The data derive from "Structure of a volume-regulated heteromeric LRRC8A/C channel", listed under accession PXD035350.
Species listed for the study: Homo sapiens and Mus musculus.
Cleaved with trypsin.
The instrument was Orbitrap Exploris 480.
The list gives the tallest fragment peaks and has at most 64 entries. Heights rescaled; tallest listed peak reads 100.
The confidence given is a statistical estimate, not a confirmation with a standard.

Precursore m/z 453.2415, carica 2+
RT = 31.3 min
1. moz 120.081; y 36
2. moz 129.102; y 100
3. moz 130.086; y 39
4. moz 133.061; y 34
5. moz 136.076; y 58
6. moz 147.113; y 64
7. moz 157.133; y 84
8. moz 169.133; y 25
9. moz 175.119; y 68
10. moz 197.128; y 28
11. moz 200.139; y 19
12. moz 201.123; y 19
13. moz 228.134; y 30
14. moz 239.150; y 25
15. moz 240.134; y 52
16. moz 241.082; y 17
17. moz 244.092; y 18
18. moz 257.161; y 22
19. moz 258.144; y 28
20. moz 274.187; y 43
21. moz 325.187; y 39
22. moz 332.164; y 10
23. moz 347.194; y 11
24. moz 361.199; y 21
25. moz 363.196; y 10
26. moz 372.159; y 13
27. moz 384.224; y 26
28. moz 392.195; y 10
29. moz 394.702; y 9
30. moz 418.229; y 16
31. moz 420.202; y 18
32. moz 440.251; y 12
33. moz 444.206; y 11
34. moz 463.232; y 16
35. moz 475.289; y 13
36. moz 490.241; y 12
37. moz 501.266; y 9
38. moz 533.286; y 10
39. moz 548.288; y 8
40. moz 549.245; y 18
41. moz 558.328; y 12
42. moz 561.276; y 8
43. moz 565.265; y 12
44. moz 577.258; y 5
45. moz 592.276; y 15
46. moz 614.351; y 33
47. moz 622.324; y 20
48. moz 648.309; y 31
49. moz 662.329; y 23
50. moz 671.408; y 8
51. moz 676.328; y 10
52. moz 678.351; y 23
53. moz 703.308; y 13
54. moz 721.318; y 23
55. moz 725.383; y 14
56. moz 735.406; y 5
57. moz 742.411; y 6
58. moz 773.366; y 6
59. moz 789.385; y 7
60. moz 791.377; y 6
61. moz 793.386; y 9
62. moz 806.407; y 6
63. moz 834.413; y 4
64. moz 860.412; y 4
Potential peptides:
1. VQLM(ox)AAEK	firm, 99%
Calculated mass: 904.4688 Da; Precursor mass error: -0.4 ppm; Bonds covered: 6 of 7; Order taken from the database: A6-E7
Assignments: 129.10 y1-H2O | 147.11 y1 | 130.09 y1-NH3 | 614.35 y6-CH4SO | 228.13 b2 | 258.14 y2-H2O | 678.35 y6 | 200.14 a2 | 418.23 y4 | 565.27 y5 | 347.19 y3 | 394.70 y7-H2O++ | 501.27 y5-CH4SO | 789.39 y7-NH3 | 806.41 y7 | 742.41 y7-CH4SO